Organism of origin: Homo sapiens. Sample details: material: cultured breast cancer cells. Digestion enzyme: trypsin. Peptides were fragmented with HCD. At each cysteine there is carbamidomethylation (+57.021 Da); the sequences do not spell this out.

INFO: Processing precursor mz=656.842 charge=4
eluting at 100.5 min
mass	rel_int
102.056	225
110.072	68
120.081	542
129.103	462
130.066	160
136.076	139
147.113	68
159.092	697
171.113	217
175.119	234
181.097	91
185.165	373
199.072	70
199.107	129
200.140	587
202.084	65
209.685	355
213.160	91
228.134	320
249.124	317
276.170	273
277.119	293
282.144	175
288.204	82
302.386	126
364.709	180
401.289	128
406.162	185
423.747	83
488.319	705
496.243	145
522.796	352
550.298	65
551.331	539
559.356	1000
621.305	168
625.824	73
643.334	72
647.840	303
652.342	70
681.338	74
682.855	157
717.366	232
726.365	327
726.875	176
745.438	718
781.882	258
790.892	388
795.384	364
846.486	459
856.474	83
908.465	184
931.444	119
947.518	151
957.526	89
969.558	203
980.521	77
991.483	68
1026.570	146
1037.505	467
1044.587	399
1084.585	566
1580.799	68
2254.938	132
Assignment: VLKVFHYFESNSEPTTWASIIR, firm, 99%
Theoretical neutral mass: 2623.3435 Da
From protein: Focal adhesion kinase 1 (PTK2, Q05397)
Protein positions: 36-57
Species: Homo sapiens
Stretches of unproven order: V1-L2, K3-N11, P14-T15
What each peak is: immonium E (102.06), immonium H (110.07), immonium F (120.08), immonium Y (136.08), immonium W (159.09), internal PT-CO (171.11), y1 (175.12), internal PT-H2O (181.10), a2 (185.17), internal PT (199.11), internal SN (202.08), b2 (213.16), internal FE-CO (249.12), internal FE (277.12), y2 (288.20), y6-NH3++ (364.71), y3 (401.29), y7++ (423.75), y4 (488.32), y9++ (522.80), y5 (559.36), precursor-H2O++++ (652.34), b11++ (682.86), b12-H2O++ (717.37), b12++ (726.37), y6 (745.44), b13-H2O++ (781.88), b13++ (790.89), y7 (846.49), y9-H2O (1026.57), y9 (1044.59)